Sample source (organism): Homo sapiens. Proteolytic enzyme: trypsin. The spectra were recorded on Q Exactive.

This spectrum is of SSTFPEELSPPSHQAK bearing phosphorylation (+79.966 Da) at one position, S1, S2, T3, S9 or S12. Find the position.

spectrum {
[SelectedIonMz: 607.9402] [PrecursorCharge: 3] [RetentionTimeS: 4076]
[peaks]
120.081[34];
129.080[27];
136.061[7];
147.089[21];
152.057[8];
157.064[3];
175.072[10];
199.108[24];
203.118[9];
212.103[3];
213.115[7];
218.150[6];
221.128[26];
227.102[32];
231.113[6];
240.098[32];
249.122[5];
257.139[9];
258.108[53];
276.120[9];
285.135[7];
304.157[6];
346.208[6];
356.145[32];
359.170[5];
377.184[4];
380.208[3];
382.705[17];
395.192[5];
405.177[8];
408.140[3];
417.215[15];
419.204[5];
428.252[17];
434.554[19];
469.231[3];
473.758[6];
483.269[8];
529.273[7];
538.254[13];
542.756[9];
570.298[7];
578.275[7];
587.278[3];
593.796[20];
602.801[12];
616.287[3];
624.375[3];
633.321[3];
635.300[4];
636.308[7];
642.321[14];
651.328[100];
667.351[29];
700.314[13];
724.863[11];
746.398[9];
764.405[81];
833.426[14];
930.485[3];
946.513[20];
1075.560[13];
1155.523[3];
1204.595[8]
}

The site of modification is S9; the peptide is SSTFPEELS[+79.9663]PPSHQAK. Looking at y7^2 at 382.705, y6 at 667.351 and y7 at 764.405, the match is with S9, not with S12. The observation of b3 at 276.120, y10^2 at 587.278 and y12^2 at 700.314 is consistent with S9 and inconsistent with T3. There is a fit between b2 at 175.072, b3 at 276.120 and y12^2 at 700.314 and S9, and none between b2 at 175.072, b3 at 276.120 and y12^2 at 700.314 and S2.

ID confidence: secure, 99%
Fragment ions:
651.328	y12-H3PO4^2
764.405	y7
258.108	b3-H2O
120.081	imm. F
227.102	int PE
356.145	int PEE
667.351	y6
221.128	int TF-CO
199.108	int PE-CO
946.513	y9-H3PO4
382.705	y7^2
417.215	y8-H3PO4^2
833.426	y8-H3PO4
1075.560	y10-H3PO4
700.314	y12^2
602.801	y11-H3PO4^2
724.863	y13-H3PO4^2
175.072	b2
276.120	b3
746.398	y7-H2O
405.177	b4-H2O
1204.595	y11-H3PO4
483.269	y4
570.298	y5
218.150	y2
346.208	y3
231.113	int TF-H2O
473.758	y9-H3PO4^2
419.204	int PPSH
249.122	int TF
1155.523	y10-H2O
469.231	int PEEL
587.278	y10^2